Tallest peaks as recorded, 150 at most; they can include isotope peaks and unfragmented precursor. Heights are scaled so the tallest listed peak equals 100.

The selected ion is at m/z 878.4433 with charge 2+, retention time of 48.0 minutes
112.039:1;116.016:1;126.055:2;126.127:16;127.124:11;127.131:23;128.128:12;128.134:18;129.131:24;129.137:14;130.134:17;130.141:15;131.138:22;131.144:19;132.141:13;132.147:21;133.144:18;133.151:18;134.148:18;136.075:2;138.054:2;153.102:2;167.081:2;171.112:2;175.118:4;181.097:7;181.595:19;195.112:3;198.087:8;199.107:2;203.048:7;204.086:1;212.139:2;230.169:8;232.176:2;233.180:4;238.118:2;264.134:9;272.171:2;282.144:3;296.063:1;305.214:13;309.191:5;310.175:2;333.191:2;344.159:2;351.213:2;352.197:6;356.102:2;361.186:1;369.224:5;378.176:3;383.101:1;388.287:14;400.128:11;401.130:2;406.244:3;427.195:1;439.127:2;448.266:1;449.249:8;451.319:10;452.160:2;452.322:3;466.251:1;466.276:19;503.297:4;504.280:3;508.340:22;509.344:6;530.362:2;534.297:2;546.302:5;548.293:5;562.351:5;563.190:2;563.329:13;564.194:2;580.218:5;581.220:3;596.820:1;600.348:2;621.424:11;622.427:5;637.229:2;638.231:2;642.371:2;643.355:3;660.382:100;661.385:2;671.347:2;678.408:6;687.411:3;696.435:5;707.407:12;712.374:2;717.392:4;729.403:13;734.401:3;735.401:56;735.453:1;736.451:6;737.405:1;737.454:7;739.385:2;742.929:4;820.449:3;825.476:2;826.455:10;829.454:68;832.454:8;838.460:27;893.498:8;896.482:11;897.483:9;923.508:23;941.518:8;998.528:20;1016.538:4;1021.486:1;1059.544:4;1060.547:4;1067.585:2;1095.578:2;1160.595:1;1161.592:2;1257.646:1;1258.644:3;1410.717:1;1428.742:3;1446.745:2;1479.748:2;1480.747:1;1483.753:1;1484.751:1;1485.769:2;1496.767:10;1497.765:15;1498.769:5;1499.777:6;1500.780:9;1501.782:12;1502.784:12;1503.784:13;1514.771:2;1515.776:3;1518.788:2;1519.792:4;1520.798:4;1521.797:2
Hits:
- [Acetyl]-MEK[TMTpro]PPS[Phospho]PPPPPR (prob. 99%)
Theoretical neutral mass: 1754.8751 Da
Error: -1.8 ppm
Bond coverage: 8 of 11
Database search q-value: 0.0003
Protein's organism: Mus musculus
Precursor neutral mass: 1754.872 Da
Interpreted peaks:
* 126.127 = reporter
* 127.124 = reporter
* 127.131 = reporter
* 128.128 = reporter
* 128.134 = reporter
* 129.131 = reporter
* 129.137 = reporter
* 130.134 = reporter
* 130.141 = reporter
* 131.138 = reporter
* 131.144 = reporter
* 132.141 = reporter
* 132.147 = reporter
* 133.144 = reporter
* 133.151 = reporter
* 134.148 = reporter
* 175.118 = y1
* 195.112 = internal PP
* 272.171 = y2
* 305.214 = cleaved tag
* 351.213 = y3-18
* 352.197 = y3-17
* 369.224 = y3
* 448.266 = y4-18
* 449.249 = y4-17
* 466.276 = y4
* 530.362 = internal K[TMTpro]P
* 546.302 = y5-17
* 548.293 = b7-98(2+)
* 562.351 = internal EK[TMTpro]
* 563.329 = y5
* 596.820 = b8-98(2+)
* 643.355 = y6-17
* 660.382 = y6
* 661.385 = y6 M+1
* 678.408 = y10-98(2+)
* 707.407 = a3
* 717.392 = b3-18
* 729.403 = y7-98
* 735.401 = b3
* 742.929 = y11-98(2+)
* 826.455 = y8-98
* 829.454 = parent-98(2+)
* 832.454 = b4
* 923.508 = y9-98
* 998.528 = b6-98
* 1021.486 = y9
* 1095.578 = b7-98

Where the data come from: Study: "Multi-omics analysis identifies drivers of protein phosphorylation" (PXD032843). Source organism: Mus musculus. Urea lysis, reduction/alkylation, Lys-C/trypsin digestion, TMT16plex (heart, kidney) or TMT11plex (liver) labelling with pooled reference channel, Fe-NTA phosphopeptide enrichment; nanoLC on Orbitrap Eclipse/Lumos, SPS-MS3, FAIMS. Sample conditions: strain: Collaborative Cross strains (mixed in multiplex); material: heart; treatment: fasted 6 hours; extract: Fe-NTA phosphopeptide enrichment; multiplexed samples: male and female mice of 58 Collaborative Cross strains plus pooled reference. Digestion protease: trypsin. Note that fragmentation was by HCD.